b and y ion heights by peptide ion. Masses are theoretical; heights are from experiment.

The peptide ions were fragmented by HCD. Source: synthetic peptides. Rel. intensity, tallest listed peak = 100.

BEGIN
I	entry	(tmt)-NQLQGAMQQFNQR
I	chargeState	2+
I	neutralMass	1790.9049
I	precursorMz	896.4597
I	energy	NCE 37
mz | Height (%) | assignment
175.119 | 62.0 | y1
303.178 | 14.0 | y2
344.213 | 79.0 | b1
417.220 | 13.0 | y3
472.272 | 100.0 | b2
564.289 | 13.0 | y4
585.356 | 52.0 | b3
692.347 | 15.0 | y5
713.414 | 44.0 | b4
770.436 | 36.0 | b5
820.406 | 12.0 | y6
841.473 | 61.0 | b6
951.447 | 17.0 | y7
972.513 | 32.0 | b7
1022.484 | 11.0 | y8
1079.505 | 63.0 | y9
1100.572 | 22.0 | b8
1207.564 | 44.0 | y10
1228.631 | 12.0 | b9
1320.648 | 32.0 | y11
1375.699 | 5.0 | b10
1448.706 | 20.0 | y12
1617.801 | 16.0 | b12
END

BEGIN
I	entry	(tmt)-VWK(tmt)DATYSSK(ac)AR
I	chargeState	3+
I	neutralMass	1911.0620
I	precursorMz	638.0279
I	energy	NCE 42
mz | Height (%) | assignment
175.119 | 100.0 | y1
246.156 | 10.0 | y2
329.239 | 69.0 | b1
416.262 | 4.0 | y3
436.792 | 8.0 | b3^2+
494.305 | 74.0 | b4^2+
503.294 | 12.0 | y4
515.318 | 17.0 | b2
529.824 | 21.0 | b5^2+
580.347 | 22.0 | b6^2+
590.326 | 20.0 | y5
661.879 | 12.0 | b7^2+
699.383 | 11.0 | y10^2+
705.395 | 10.0 | b8^2+
748.911 | 11.0 | b9^2+
753.389 | 19.0 | y6
792.423 | 30.0 | y11^2+
854.437 | 17.0 | y7
869.482 | 10.0 | b11^2+
925.474 | 61.0 | y8
987.603 | 5.0 | b4
1040.501 | 23.0 | y9
1583.838 | 5.0 | y11
END

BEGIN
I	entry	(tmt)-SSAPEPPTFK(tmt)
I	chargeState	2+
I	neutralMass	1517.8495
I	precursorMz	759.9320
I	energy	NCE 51
mz | Height (%) | assignment
317.202 | 75.0 | b1
376.276 | 17.0 | y1
404.234 | 100.0 | b2
474.274 | 2.0 | y6^2+
475.271 | 49.0 | b3
523.344 | 25.0 | y2
572.324 | 5.0 | b4
624.392 | 15.0 | y3
701.367 | 9.0 | b5
721.445 | 23.0 | y4
818.497 | 9.0 | y5
END

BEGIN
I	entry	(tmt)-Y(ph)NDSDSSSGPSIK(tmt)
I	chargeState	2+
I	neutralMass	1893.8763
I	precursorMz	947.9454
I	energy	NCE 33
mz | Height (%) | assignment
376.276 | 100.0 | y1
473.200 | 20.0 | b1
489.360 | 15.0 | y2
576.392 | 4.0 | y3
587.243 | 9.0 | b2
673.445 | 34.0 | y4
702.270 | 68.0 | b3
730.466 | 29.0 | y5
789.302 | 6.0 | b4
817.498 | 18.0 | y6
904.329 | 69.0 | b5
904.530 | 12.0 | y7
991.361 | 6.0 | b6
991.562 | 60.0 | y8
1078.393 | 3.0 | b7
1106.589 | 4.0 | y9
1165.425 | 4.0 | b8
1193.621 | 30.0 | y10
1222.446 | 6.0 | b9
1308.648 | 4.0 | y11
1422.691 | 7.0 | y12
1519.615 | 5.0 | b12
END

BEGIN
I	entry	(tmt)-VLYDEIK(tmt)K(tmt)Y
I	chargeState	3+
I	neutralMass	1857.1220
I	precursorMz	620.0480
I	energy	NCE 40
mz | Height (%) | assignment
329.239 | 100.0 | b1
442.323 | 49.0 | b2
505.344 | 20.0 | y4^2+
539.339 | 35.0 | y2
569.865 | 59.0 | y5^2+
605.386 | 17.0 | b3
627.379 | 8.0 | y6^2+
660.402 | 12.0 | b7^2+
708.911 | 13.0 | y7^2+
720.413 | 49.0 | b4
765.453 | 28.0 | y8^2+
849.456 | 32.0 | b5
896.597 | 11.0 | y3
962.540 | 10.0 | b6
END

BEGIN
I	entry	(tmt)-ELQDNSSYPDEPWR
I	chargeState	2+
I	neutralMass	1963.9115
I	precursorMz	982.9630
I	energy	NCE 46
mz | Height (%) | assignment
175.119 | 73.0 | y1
359.213 | 100.0 | b1
361.198 | 8.0 | y2
458.251 | 70.0 | y3
472.297 | 30.0 | b2
587.294 | 28.0 | y4
600.355 | 17.0 | b3
702.321 | 1.0 | y5
715.382 | 36.0 | b4
799.373 | 4.0 | y6
829.425 | 14.0 | b5
916.457 | 6.0 | b6
962.437 | 1.0 | y7
1003.489 | 4.0 | b7
1250.544 | 1.0 | y10
END

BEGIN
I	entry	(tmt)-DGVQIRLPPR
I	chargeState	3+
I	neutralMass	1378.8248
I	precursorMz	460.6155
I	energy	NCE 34
mz | Height (%) | assignment
175.119 | 54.4 | y1
185.116 | 7.6 | y3^2+
241.658 | 2.5 | y4^2+
272.172 | 17.7 | y2
319.708 | 3.8 | y5^2+
345.197 | 22.8 | b1
369.224 | 65.8 | y3
402.219 | 26.6 | b2
440.280 | 5.1 | y7^2+
449.769 | 81.0 | b6^2+
482.309 | 44.3 | y4
489.814 | 2.5 | y8^2+
501.287 | 62.0 | b3
506.311 | 67.1 | b7^2+
518.325 | 100.0 | y9^2+
554.837 | 21.5 | b8^2+
603.364 | 22.8 | b9^2+
629.346 | 41.8 | b4
742.430 | 5.1 | b5
END

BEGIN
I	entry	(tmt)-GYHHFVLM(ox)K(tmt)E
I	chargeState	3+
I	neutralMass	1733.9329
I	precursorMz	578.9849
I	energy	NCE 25
mz | Height (%) | assignment
294.161 | 1.0 | b3^2+
326.681 | 1.0 | y3^2+
362.690 | 78.0 | b4^2+
383.223 | 6.0 | y4^2+
432.757 | 4.0 | y5^2+
436.224 | 100.0 | b5^2+
450.255 | 3.0 | b2
485.758 | 84.0 | b6^2+
505.318 | 17.0 | y2
506.291 | 11.0 | y6^2+
542.300 | 34.0 | b7^2+
574.820 | 33.0 | y7^2+
587.314 | 52.0 | b3
615.818 | 13.0 | b8^2+
652.354 | 27.0 | y3
724.373 | 15.0 | b4
765.438 | 50.0 | y4
864.506 | 49.0 | y5
871.441 | 2.0 | b5
970.510 | 2.0 | b6
1011.575 | 21.0 | y6
END